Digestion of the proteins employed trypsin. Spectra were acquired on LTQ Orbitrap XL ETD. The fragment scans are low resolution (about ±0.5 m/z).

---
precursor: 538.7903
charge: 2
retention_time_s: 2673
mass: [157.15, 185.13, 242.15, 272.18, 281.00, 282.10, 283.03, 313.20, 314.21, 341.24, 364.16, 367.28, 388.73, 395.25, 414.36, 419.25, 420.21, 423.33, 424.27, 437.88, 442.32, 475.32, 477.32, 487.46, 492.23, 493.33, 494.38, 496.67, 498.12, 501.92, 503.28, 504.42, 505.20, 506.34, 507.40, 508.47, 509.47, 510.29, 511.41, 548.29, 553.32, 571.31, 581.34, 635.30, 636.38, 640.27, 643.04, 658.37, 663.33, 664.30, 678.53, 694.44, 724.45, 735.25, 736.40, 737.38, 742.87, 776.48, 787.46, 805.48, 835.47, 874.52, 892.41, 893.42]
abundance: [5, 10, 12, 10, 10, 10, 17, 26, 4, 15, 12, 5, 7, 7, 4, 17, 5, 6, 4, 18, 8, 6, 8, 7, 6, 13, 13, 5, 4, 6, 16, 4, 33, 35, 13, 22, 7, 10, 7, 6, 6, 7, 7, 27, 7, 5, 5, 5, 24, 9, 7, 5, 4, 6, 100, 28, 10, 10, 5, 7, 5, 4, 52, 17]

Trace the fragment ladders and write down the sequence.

The neutral mass is 1075.566 Da for the 2+ precursor at m/z 538.7903.

Reading the y ions from the C-terminus, with water plus a proton (19.018) as the start:
y2 272.18: +253.16 = a gap, perhaps P + R
y3 419.25: +147.07 = F
y4 506.34: +87.09 = S
y5 635.30: +128.96 = E
y6 736.40: +101.10 = T
y7 835.47: +99.07 = V
y8 892.41: +56.94 = G
Difference between MH+ and the last y ion: 184.16 = a gap, perhaps A + L/I, or P + S

b fragments, read from the N-terminus, starting with one proton (1.007):
b2 185.13: +184.12 = a gap, perhaps A + L/I, or P + S
b3 242.15: +57.02 = G
b4 341.24: +99.09 = V
b5 442.32: +101.08 = T
b6 571.31: +128.99 = E
b7 658.37: +87.06 = S
b8 805.48: +147.11 = F
The gap from the last b ion to the whole peptide (MH+, less water) is 253.08, which corresponds to a gap, perhaps P + R

These singly charged ions give only part of the sequence: <184.12>GVTESF<253.16>.

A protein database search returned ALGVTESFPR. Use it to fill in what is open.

Gap 184.12 -> AL (184.121)
Gap 253.16 -> PR (253.154)
Whole peptide: calculated 1075.566 Da, measured 1075.566.

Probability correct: 0.99
Assigned peaks:
b2: 185.13
b3: 242.15
y2: 272.18
a4: 313.20
b4: 341.24
y3: 419.25
y3 isotope: 420.21
y8-18(2+): 437.88
b5: 442.32
y9(2+): 503.28
y4: 506.34
y4 isotope: 507.40
b6-18: 553.32
b6: 571.31
y5: 635.30
y5 isotope: 636.38
b7-18: 640.27
b7: 658.37
y6: 736.40
y6 isotope: 737.38
b8-18: 787.46
b8: 805.48
y7: 835.47
y8: 892.41
y8 isotope: 893.42